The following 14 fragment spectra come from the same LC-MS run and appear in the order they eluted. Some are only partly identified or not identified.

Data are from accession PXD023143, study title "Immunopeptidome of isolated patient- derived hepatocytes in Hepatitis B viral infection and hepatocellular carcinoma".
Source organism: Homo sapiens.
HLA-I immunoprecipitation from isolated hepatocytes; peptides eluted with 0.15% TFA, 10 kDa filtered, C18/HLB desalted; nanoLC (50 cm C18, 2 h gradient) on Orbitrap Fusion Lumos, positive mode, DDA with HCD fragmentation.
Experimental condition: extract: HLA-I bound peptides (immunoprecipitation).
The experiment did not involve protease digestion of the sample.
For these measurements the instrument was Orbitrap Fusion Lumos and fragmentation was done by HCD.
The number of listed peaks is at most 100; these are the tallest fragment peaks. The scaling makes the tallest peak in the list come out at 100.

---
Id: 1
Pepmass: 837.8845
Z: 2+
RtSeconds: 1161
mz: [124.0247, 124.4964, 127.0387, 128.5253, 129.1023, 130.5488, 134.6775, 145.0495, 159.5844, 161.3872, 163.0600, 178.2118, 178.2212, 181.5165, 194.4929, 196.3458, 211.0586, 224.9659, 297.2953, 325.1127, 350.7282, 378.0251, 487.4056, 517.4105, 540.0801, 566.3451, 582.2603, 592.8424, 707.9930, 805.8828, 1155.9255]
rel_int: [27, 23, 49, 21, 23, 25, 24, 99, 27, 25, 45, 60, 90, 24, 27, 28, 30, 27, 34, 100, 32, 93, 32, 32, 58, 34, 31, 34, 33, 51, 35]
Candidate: no confident match

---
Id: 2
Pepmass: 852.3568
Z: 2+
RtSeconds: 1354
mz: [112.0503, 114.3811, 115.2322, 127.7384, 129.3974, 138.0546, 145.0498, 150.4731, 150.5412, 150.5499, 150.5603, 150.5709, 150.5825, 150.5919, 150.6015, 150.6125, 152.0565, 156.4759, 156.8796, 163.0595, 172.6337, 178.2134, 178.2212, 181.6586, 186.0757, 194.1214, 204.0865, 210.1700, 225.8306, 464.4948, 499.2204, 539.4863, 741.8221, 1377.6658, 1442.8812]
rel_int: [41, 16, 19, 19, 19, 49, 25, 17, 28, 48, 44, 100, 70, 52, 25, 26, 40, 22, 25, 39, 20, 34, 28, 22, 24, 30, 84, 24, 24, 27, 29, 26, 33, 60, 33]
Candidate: unidentified

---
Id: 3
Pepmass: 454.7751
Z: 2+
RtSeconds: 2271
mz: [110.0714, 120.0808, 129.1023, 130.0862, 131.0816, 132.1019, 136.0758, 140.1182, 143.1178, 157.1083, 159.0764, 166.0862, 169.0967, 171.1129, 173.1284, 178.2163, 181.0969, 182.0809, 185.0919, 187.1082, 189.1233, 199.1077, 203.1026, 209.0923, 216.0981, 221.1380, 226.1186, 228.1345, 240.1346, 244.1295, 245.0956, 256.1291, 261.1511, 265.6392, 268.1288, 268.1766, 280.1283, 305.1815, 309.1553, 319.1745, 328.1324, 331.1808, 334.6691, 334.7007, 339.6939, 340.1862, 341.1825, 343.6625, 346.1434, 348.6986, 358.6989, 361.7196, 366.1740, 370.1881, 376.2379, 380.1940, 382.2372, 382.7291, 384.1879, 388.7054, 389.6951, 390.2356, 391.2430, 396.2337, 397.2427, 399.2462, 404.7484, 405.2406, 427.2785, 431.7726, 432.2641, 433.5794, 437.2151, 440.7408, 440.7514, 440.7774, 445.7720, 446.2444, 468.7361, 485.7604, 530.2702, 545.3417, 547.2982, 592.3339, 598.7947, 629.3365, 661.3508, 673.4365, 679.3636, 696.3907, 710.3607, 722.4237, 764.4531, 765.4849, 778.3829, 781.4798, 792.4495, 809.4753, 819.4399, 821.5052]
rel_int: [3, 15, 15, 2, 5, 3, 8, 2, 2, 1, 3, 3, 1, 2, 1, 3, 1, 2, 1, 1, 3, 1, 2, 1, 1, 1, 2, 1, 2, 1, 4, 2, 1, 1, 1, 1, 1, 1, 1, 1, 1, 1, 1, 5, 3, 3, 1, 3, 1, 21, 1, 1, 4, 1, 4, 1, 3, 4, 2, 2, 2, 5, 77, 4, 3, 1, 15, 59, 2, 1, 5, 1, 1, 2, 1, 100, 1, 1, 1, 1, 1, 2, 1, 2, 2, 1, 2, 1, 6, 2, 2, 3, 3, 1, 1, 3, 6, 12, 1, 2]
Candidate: unknown

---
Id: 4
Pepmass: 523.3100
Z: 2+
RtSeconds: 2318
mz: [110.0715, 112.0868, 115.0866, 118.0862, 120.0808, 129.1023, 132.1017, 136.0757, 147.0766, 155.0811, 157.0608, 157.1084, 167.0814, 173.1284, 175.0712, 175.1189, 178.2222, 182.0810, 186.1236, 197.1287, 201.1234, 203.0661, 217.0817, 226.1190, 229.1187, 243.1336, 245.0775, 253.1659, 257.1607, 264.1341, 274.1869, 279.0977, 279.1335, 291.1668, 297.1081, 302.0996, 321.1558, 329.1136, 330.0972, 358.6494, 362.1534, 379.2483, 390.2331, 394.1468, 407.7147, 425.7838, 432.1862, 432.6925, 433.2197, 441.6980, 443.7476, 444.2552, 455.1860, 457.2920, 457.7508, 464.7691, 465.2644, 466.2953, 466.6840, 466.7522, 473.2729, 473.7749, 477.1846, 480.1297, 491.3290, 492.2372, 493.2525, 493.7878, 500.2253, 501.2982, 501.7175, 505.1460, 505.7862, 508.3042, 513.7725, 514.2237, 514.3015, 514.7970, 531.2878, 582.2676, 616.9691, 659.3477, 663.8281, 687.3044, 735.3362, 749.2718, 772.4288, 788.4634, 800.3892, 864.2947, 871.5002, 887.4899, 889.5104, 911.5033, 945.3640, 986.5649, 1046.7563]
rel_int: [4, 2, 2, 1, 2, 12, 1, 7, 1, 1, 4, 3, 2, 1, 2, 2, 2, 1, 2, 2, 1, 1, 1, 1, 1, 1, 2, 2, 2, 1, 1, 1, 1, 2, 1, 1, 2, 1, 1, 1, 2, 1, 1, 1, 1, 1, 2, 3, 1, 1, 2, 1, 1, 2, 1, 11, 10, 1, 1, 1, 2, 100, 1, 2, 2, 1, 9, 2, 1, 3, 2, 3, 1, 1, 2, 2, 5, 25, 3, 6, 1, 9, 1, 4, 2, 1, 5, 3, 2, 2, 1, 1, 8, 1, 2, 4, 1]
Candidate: RTSSVQLRV
Chance of being right: 95%
Runners-up: none in contention
Fragment ions: prec-NH3^2 at 514.7970; b8^2 at 464.7691; b6 at 659.3477; y8 at 889.5104; b7 at 772.4288; prec-H2O^2 at 514.3015; b5 at 531.2878; y7 at 788.4634; y2-NH3 at 257.1607; immonium R-NH3 at 112.0868; b8-NH3 at 911.5033; y8-H2O at 871.5002; y2 at 274.1869; y1 at 118.0862

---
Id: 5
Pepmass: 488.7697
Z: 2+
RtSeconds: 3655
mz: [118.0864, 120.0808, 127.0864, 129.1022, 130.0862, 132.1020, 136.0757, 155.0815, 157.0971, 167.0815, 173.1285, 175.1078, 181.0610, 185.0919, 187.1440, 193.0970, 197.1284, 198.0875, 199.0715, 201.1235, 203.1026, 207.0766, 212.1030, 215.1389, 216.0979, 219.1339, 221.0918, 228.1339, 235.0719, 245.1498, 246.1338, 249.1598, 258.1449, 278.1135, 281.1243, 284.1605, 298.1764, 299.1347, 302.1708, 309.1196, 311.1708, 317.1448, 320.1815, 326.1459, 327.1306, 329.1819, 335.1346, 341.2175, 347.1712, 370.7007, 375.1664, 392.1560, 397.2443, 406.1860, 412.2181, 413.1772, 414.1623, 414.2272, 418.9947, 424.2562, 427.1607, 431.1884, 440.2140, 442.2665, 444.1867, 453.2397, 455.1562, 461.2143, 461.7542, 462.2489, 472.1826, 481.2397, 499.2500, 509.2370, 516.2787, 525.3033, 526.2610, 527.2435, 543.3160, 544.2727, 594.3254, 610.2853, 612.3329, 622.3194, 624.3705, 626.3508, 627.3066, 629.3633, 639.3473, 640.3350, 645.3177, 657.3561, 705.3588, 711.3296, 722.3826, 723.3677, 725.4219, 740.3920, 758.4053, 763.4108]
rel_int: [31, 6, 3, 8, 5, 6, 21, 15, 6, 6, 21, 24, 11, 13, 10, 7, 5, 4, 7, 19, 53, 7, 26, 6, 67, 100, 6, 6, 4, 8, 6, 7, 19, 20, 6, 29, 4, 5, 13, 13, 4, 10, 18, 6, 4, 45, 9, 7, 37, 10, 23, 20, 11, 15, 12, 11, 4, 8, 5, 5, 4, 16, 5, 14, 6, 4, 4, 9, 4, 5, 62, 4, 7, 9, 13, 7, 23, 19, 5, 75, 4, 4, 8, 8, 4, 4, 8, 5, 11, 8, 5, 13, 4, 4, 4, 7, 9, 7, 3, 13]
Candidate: SQTNLITTV
Chance of being right: 99%
Runners-up: none in contention
Fragment ions: y2 at 219.1339; b5 at 544.2727; b2 at 216.0979; internal TNL at 329.1819; y1 at 118.0864; b5-H2O at 526.2610; b5-NH3 at 527.2435; y2-H2O at 201.1235; y3 at 320.1815; b4 at 431.1884; internal TNLI at 442.2665; a5 at 516.2787; b6 at 657.3561; y3-H2O at 302.1708; b4-H2O at 413.1772; b6-H2O at 639.3473; b3 at 317.1448; b6-NH3 at 640.3350; b7-H2O at 740.3920; b2-NH3 at 199.0715; internal NLI at 341.2175; a6 at 629.3633; b3-H2O at 299.1347; b4-NH3 at 414.1623; internal TNL-H2O at 311.1708; b2-H2O at 198.0875; b7 at 758.4053

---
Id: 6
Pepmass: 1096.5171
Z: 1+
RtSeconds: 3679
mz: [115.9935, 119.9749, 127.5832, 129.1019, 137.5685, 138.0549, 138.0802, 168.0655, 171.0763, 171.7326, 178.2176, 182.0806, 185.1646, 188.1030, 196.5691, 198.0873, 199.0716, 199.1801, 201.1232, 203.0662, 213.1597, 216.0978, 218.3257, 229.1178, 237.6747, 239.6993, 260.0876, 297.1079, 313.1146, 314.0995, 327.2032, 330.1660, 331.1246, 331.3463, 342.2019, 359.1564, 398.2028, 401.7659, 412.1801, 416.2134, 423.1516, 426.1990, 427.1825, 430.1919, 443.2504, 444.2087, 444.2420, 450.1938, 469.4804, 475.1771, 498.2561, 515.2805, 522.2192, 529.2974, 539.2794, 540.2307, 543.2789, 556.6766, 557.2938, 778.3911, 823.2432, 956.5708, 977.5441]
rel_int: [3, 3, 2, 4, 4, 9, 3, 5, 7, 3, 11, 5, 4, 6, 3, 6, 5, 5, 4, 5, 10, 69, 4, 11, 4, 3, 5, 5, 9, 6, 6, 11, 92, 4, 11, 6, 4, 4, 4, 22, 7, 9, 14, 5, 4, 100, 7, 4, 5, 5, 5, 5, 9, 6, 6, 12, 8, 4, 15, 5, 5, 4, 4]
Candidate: DLLTNKDDY
Chance of being right: 90%
Runners-up: none in contention
Fragment ions: b5 at 557.2938; y4 at 540.2307; b3 at 342.2019; b2 at 229.1178; y4-H2O at 522.2192; a5 at 529.2974; b5-H2O at 539.2794; y1 at 182.0806; y2 at 297.1079; a2 at 201.1232; b4 at 443.2504

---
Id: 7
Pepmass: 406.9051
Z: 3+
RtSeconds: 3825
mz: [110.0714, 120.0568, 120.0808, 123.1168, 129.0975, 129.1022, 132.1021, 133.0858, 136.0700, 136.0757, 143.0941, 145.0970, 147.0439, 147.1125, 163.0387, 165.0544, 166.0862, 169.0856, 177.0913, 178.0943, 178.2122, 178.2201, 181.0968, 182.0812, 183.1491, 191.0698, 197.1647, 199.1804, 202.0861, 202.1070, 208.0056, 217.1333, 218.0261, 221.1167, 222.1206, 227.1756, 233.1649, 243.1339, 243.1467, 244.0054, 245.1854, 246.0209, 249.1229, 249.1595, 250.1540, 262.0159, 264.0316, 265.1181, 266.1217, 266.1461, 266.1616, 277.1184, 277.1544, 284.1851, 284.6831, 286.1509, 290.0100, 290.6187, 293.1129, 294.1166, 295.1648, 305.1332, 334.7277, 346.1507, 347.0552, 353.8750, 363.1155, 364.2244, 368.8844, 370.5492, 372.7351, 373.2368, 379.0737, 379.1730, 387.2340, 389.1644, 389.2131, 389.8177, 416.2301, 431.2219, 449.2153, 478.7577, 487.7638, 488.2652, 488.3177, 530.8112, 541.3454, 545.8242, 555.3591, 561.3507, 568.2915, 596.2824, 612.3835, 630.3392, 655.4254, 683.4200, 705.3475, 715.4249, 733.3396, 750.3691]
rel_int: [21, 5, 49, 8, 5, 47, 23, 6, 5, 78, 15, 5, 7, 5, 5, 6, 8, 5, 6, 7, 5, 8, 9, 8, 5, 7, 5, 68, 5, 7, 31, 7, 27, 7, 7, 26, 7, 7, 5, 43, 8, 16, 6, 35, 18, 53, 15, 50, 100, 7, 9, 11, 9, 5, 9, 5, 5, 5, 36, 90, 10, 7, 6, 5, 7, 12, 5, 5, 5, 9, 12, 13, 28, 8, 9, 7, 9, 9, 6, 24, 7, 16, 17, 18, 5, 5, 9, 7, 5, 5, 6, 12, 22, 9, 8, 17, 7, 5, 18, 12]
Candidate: REYFHKLLI
Chance of being right: 98%
Runners-up: none in contention
Fragment ions: immonium Y at 136.0757; immonium F at 120.0808; y2-H2O at 227.1756; b6^2 at 431.2219; y1 at 132.1021; immonium H at 110.0714; b5 at 733.3396; b7^2 iso1 at 488.2652; b7^2 at 487.7638; b7-H2O^2 at 478.7577; b4 at 596.2824; y2 at 245.1854; a5 at 705.3475; b3 at 449.2153; a4 at 568.2915; b2 at 286.1509

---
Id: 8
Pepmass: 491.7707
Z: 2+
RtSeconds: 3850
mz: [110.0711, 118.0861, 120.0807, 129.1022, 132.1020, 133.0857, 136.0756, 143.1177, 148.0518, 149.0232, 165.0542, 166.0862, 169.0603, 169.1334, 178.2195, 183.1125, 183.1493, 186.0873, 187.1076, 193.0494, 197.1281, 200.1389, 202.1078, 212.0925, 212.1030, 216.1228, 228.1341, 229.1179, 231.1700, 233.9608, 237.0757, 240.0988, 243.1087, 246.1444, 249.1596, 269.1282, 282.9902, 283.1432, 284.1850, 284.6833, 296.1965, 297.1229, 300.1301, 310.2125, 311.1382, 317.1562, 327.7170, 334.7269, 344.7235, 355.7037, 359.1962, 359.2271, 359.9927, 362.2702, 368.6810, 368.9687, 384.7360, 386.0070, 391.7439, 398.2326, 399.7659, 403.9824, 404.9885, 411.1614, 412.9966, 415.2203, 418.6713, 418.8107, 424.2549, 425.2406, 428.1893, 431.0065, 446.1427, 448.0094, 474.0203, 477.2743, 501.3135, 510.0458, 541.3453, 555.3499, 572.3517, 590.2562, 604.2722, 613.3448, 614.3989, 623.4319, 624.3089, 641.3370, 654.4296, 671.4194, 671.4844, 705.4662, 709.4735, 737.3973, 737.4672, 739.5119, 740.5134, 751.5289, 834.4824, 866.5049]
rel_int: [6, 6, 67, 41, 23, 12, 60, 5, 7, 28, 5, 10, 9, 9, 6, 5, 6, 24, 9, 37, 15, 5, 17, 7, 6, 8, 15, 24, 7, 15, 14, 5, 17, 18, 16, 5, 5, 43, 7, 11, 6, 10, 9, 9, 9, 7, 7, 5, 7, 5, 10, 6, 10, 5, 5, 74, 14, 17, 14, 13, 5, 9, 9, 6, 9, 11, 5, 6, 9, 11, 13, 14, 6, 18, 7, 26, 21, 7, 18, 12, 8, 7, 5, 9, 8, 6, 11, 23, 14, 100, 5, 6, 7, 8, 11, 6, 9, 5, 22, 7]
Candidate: GQNQPVLNI
Chance of being right: 90%
Runners-up: none in contention
Fragment ions: b2 at 186.0873; y2-NH3 at 229.1179; y1 at 132.1020; y2 at 246.1444; y2-H2O at 228.1341; b4 at 428.1893; y5 at 555.3499; b6 at 624.3089; b2-NH3 at 169.0603; b3 at 300.1301; b7 at 737.3973; b4-NH3 at 411.1614; y3 at 359.2271
Another precursor seems to contribute: FYGIIRNV/2 at m/z 491.28, with y1 at 118.0861; b2 at 311.1382; y4 at 501.3135; y5 at 614.3989; y6 at 671.4194; y7 at 834.4824

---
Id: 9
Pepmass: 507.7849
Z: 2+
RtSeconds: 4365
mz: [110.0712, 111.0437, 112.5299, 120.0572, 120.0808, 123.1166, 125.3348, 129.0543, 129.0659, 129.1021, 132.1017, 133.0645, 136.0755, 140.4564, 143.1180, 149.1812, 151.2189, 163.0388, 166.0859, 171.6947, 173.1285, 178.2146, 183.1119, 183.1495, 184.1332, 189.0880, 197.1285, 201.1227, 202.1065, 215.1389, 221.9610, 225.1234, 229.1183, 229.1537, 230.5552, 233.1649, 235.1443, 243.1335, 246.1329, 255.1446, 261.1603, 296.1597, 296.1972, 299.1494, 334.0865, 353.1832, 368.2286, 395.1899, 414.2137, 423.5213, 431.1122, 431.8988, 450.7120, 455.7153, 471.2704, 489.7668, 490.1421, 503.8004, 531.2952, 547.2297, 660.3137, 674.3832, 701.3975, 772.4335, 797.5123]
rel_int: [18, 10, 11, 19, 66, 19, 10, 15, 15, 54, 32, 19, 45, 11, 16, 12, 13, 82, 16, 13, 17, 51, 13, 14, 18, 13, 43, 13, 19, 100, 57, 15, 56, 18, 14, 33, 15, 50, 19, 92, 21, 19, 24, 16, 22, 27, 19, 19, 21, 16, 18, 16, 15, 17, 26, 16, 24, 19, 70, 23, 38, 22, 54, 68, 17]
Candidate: ELAGIYLHV
Chance of being right: 95%
Runners-up: none in contention
Fragment ions: a2 at 215.1389; y2 at 255.1446; y4 at 531.2952; y7 at 772.4335; y6 at 701.3975; b2 at 243.1335; immonium Y at 136.0755; b4-H2O at 353.1832; internal YLH at 414.2137; y3 at 368.2286; b3-H2O at 296.1597; immonium H at 110.0712; b2-H2O at 225.1234

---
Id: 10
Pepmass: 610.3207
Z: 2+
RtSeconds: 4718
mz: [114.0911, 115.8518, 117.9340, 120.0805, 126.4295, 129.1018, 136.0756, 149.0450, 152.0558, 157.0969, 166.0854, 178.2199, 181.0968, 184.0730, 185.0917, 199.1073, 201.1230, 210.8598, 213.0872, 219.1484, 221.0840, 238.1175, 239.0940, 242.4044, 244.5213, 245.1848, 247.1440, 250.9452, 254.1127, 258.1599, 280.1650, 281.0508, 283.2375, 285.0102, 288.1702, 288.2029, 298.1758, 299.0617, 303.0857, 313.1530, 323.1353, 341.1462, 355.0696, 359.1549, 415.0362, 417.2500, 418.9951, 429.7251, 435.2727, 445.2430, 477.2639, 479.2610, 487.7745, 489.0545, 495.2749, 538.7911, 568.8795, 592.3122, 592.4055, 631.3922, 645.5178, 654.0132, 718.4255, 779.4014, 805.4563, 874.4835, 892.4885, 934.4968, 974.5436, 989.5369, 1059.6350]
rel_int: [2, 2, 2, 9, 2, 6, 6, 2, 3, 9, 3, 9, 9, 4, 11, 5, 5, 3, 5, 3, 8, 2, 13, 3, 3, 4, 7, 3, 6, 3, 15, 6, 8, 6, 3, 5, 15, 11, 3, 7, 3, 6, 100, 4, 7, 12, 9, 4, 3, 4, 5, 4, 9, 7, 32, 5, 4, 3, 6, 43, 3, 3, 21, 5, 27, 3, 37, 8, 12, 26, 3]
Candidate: (ac)-TSPSSSPVFRL
Chance of being right: 99%
Runners-up: none in contention
Fragment ions: y5 at 631.3922; y8 at 892.4885; y9^2 at 495.2749; y7 at 805.4563; y9 at 989.5369; y6 at 718.4255; immonium F at 120.0805; y10^2 at 538.7911; y2 at 288.2029; b2-H2O at 213.0872; internal SPSS at 359.1549; y8-H2O at 874.4835; y3 at 435.2727; y1-H2O at 114.0911

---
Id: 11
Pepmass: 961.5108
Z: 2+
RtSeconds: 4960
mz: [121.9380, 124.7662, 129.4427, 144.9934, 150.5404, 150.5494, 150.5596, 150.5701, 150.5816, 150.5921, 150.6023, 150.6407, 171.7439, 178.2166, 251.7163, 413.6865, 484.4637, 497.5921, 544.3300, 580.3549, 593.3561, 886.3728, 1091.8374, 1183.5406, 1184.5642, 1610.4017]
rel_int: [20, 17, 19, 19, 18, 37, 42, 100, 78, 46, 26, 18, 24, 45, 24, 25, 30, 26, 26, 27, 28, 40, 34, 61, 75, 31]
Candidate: no reliable match

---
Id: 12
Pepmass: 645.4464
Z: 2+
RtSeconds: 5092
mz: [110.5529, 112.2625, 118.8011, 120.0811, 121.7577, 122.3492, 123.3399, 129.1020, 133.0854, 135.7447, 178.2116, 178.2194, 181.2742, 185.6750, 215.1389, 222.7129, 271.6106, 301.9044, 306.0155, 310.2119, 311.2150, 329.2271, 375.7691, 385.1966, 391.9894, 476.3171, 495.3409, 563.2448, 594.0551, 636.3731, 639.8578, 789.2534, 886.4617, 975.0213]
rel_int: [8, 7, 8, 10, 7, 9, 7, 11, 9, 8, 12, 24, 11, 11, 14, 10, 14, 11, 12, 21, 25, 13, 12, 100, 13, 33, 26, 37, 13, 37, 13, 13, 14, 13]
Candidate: no peptide assigned

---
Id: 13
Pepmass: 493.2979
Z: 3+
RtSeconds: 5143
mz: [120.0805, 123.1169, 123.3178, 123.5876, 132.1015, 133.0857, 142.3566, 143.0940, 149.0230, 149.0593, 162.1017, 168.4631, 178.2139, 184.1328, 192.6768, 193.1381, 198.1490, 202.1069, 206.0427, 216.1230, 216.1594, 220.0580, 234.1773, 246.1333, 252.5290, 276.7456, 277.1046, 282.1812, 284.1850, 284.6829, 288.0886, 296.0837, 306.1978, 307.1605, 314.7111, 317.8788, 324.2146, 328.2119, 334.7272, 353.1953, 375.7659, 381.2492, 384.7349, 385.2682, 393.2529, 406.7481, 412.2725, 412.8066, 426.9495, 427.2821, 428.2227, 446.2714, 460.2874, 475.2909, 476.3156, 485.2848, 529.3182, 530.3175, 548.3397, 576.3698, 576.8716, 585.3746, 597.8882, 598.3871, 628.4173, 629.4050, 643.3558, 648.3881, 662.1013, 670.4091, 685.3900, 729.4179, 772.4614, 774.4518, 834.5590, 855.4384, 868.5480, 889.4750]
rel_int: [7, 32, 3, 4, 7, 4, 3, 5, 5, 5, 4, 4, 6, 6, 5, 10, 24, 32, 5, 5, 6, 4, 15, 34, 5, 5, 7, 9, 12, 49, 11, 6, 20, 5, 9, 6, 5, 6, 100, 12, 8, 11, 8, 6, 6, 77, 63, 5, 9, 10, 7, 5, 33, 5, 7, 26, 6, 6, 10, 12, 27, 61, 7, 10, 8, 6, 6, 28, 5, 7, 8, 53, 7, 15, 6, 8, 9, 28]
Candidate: no reliable match

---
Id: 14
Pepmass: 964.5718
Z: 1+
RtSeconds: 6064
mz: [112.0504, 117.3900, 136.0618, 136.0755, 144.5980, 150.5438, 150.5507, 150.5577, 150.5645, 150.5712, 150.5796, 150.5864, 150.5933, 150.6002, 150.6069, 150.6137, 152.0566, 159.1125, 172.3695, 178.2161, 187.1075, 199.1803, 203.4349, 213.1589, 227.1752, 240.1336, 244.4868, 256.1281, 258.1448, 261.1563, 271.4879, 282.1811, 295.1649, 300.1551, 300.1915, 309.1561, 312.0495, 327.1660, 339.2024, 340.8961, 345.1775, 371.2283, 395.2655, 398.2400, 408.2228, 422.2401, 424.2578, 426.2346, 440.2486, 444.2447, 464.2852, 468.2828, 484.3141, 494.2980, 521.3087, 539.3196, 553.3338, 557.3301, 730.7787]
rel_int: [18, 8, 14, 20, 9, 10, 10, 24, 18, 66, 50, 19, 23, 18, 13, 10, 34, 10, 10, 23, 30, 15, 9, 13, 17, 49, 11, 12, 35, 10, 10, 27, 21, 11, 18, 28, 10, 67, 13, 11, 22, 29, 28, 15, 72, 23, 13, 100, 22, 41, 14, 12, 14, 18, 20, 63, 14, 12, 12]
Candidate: SVASVLLYL
Chance of being right: 95%
Runners-up: none in contention
Fragment ions: b5-H2O at 426.2346; b4-H2O at 327.1660; b6-H2O at 539.3196; b5 at 444.2447; b3 at 258.1448; b2 at 187.1075; internal ASVL at 371.2283; internal SVL-H2O at 282.1811; b4 at 345.1775; y2 at 295.1649; immonium Y at 136.0755; internal SVL at 300.1915; b6 at 557.3301; a2 at 159.1125